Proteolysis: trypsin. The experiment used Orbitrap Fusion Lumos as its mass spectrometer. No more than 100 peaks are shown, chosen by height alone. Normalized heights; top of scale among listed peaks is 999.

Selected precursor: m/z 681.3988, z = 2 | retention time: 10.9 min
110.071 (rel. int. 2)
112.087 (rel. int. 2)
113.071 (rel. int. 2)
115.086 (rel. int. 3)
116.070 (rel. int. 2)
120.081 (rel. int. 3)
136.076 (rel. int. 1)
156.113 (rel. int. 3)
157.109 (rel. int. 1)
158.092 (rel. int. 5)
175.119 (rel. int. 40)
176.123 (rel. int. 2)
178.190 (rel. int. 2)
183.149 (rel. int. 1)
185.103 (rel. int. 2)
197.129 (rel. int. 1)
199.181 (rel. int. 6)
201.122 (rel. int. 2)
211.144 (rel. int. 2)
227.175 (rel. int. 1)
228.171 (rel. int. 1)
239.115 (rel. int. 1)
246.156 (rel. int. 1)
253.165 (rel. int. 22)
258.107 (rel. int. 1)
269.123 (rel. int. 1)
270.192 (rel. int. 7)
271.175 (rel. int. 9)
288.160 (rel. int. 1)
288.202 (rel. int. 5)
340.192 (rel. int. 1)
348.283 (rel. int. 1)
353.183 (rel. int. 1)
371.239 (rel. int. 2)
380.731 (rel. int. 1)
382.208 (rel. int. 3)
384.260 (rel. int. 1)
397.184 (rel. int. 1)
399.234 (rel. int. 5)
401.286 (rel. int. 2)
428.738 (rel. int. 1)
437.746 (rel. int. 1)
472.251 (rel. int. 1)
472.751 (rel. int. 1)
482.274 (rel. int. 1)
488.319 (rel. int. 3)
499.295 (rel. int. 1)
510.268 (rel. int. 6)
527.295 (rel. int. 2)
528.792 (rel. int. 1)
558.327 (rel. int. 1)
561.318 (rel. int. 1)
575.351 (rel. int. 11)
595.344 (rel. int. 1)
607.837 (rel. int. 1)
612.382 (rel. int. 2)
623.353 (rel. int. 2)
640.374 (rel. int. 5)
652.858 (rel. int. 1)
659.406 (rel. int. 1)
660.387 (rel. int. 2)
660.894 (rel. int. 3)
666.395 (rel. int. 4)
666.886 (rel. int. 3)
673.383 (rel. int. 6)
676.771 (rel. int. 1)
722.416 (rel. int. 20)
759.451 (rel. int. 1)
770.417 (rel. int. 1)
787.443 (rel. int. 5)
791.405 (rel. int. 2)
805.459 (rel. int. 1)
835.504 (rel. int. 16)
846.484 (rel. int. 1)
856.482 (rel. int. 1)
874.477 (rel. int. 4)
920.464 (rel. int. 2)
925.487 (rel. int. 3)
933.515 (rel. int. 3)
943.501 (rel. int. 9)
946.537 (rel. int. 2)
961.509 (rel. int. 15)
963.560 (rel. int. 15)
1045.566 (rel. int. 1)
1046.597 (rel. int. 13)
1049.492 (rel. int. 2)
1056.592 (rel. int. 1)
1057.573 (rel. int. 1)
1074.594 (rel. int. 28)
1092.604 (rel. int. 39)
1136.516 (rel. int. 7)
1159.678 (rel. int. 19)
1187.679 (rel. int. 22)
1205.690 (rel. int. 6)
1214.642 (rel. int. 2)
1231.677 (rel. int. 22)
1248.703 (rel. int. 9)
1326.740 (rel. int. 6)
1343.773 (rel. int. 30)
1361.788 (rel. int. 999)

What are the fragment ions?
R-NH3 immonium (112.087), F immonium (120.081), y1-H2O (157.109), y1-NH3 (158.092), y1 (175.119), y1 M+1 (176.123), b2-NH3 (253.165), b2 (270.192), y2-NH3 (271.175), y2 (288.202), a3 (371.239), b3-NH3 (382.208), y3-NH3 (384.260), b3 (399.234), y3 (401.286), b7-H2O^2+ (428.738), b7^2+ (437.746), b8-H2O^2+ (472.251), y4 (488.319), a4 (499.295), b4-NH3 (510.268), b4 (527.295), b9-H2O^2+ (528.792), y5-NH3 (558.327), y5 (575.351), a5 (612.382), b5-NH3 (623.353), b5 (640.374), y6 (722.416), a6 (759.451), b6-NH3 (770.417), b6 (787.443), y7 (835.504), a7 (846.484), b7 (874.477), a8 (933.515), b8-H2O (943.501), y8-NH3 (946.537), b8 (961.509), y8 (963.560), a9 (1046.597), b9-H2O (1056.592), b9-NH3 (1057.573), b9 (1074.594), y9 (1092.604), a10 (1159.678), b10 (1187.679), y10-NH3 (1231.677), y10 (1248.703), prec (1361.788)

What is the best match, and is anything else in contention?
IREQLFSSLLR
Certainty: near certain, 99%
Competing matches: nothing close

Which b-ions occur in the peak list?
b2, b3, b4, b5, b6, b7, b8, b9 and b10.

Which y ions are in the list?
y1, y2, y3, y4, y5, y6, y7, y8, y9 and y10.

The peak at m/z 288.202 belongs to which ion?
The signal at m/z 288.202 corresponds to y2, namely the last 2 residues (LR), charge 1+.